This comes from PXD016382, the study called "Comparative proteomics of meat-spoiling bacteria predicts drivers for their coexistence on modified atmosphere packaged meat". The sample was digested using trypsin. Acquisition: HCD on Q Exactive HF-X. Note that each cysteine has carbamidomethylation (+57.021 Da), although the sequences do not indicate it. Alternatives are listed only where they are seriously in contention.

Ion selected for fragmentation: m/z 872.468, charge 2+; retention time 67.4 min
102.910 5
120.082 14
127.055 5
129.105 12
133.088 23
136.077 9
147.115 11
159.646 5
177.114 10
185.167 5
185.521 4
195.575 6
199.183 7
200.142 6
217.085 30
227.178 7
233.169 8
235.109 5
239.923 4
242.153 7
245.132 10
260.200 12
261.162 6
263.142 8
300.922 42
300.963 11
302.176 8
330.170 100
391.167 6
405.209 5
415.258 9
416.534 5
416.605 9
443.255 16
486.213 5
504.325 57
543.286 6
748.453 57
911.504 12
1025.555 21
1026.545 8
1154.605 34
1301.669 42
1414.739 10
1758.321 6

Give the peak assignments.
mz,ion
120.082,imm F
129.105,y1-H2O
136.077,imm Y
147.115,y1
199.183,internal LL-CO
217.085,b2
227.178,internal LL
233.169,internal LF-CO
245.132,internal PF
260.200,y2
261.162,internal LF
302.176,a3
330.170,b3
391.167,internal FEN
415.258,a4
443.255,b4
504.325,y4
748.453,y6
911.504,y7
1025.555,y8
1154.605,y9
1301.669,y10
1414.739,y11

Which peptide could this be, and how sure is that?
1) TDLLFENYPFPFLK (0.99)